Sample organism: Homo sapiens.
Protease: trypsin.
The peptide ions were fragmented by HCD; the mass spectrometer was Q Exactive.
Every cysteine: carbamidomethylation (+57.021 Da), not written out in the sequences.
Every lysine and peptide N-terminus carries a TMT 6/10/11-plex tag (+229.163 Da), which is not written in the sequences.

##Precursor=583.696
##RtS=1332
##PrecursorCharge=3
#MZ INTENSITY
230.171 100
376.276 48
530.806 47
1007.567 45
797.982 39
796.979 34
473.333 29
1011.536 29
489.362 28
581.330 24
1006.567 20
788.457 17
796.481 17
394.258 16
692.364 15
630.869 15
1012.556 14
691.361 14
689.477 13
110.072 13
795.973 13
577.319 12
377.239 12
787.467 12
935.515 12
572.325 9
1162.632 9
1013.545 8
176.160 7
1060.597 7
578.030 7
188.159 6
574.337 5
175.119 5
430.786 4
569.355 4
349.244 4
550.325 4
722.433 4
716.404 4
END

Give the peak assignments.
ion	m/z
y1 +K	376.276
y2 +L	489.362
y4 +TV	689.477
b3²⁺ +KAE	394.258
b6 +TGD	1060.597
b6²⁺	530.806
b7²⁺ +T	581.330
b8²⁺ +V	630.869
b7-H2O²⁺	572.325
cleaved tag	230.171

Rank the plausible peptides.
KAETGDTVLK [99%]

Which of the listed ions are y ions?
y1, y2 and y4.